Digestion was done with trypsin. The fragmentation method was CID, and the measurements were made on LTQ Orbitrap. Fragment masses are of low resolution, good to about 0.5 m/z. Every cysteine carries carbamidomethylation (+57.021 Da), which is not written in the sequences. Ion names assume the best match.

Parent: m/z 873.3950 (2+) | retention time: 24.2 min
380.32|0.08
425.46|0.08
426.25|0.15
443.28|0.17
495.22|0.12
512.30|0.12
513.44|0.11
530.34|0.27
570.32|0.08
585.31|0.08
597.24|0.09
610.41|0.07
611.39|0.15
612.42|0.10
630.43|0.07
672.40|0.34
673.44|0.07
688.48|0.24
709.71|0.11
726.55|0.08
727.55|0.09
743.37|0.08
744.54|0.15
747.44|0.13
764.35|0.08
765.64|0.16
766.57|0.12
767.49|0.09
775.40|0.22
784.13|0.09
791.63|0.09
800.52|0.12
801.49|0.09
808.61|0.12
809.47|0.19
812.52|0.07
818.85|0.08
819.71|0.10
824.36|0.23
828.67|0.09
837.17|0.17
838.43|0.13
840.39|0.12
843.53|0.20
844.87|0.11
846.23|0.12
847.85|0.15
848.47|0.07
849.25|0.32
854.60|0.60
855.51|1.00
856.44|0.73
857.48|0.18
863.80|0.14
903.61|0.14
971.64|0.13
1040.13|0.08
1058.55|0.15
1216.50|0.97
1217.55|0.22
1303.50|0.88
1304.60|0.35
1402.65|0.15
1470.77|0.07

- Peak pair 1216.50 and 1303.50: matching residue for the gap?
  The distance between the peaks is 87.00, which fits the residue mass of serine (S), 87.03.

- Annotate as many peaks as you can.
  y6 (688.48) | y7 +S (775.40) | y11 (1216.50) | y12 +S (1303.50) | y13 +V (1402.65) | y15++ +SQ (809.47) | y16++ +A (844.87) | b5 (443.28) | b6 +S (530.34) | b9 +PSE (843.53) | b10 +Q (971.64) | b11 +S (1058.55) | b15 (1470.77) | b5-H2O (425.46) | b5-NH3 (426.25) | b6-H2O (512.30) | b7-NH3 (610.41) | y11 M+1 (1217.55) | y12 M+1 (1304.60)

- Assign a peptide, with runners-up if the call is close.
  GASQVSPSEQSPEADEK [confident]

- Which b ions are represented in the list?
  b5, b6, b9, b10, b11 and b15.

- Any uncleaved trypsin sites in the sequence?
  Count: 0.